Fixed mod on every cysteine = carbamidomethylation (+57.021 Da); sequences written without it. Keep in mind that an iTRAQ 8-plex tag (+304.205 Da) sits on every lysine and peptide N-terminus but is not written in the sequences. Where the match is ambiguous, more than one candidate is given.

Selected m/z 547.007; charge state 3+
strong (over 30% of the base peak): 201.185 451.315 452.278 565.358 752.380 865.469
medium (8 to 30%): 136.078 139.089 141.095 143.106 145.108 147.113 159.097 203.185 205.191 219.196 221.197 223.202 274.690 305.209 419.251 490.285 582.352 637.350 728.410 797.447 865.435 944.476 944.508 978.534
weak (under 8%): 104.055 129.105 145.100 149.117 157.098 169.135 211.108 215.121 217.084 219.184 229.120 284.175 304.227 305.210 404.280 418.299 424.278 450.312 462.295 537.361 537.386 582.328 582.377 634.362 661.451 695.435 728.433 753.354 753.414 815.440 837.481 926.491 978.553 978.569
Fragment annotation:
y2 2+: 274.690
cleaved tag: 305.210
b1: 419.251
y1: 451.315
a2: 462.295
b2: 490.285
b3: 637.350
y3: 661.451
b4: 752.380
b5: 865.469
b6: 978.553
Sequences that fit: {"NAFDLLLPK": "fairly high, 90%"}
PTMs: only the fixed ones
Chemical formula: C63[13C]14H127N17[15N]2O19
Bonds covered: 8 of 8
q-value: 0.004
Protein's organism: Felis catus
Precursor neutral mass: 1637.999 Da
Order not shown by the fragments: none

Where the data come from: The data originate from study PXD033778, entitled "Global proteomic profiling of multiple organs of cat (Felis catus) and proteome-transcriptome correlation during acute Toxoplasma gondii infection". Organism of origin: Felis catus. Experimental condition: time: 7 days post-infection. Proteins were digested with trypsin. Mass spectrometer used: TripleTOF 5600.